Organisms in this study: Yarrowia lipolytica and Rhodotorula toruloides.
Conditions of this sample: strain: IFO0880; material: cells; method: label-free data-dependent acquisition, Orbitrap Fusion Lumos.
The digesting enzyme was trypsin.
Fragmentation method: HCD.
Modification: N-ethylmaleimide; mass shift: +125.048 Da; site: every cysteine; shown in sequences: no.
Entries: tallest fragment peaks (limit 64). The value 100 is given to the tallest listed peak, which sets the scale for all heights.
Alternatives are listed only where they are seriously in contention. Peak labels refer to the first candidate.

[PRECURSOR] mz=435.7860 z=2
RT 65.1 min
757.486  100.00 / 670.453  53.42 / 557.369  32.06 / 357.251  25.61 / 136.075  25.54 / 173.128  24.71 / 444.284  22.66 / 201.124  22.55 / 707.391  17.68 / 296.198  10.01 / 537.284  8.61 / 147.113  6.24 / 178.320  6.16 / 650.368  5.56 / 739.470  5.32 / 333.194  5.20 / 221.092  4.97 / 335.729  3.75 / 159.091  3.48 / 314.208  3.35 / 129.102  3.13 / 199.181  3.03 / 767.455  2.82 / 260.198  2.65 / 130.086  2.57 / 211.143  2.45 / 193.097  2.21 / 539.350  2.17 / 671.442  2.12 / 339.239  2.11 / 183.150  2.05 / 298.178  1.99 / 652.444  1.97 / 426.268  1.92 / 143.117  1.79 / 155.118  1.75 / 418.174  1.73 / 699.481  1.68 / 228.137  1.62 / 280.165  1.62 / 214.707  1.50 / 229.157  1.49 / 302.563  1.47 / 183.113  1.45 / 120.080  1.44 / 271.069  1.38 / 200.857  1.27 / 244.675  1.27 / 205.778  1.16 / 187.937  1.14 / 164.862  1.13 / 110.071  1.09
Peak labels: 147.11 y1; 260.20 y2; 357.25 y3; 444.28 y4; 557.37 y5; 670.45 y6; 335.73 y6++; 757.49 y7; 201.12 b2; 314.21 b3; 129.10 y1-H2O; 130.09 y1-NH3; 339.24 y3-H2O; 426.27 y4-H2O; 652.44 y6-H2O; 739.47 y7-H2O; 183.11 b2-H2O; 296.20 b3-H2O; 173.13 a2; 183.15 int(PL-CO); 211.14 int(PL); 280.17 int(LSP-H2O); 298.18 int(LSP)
Call: ISILSPLK
Match confidence: 99%
Other candidates: none
Observed mass: 869.557 Da | Termini: one end was not made by the enzyme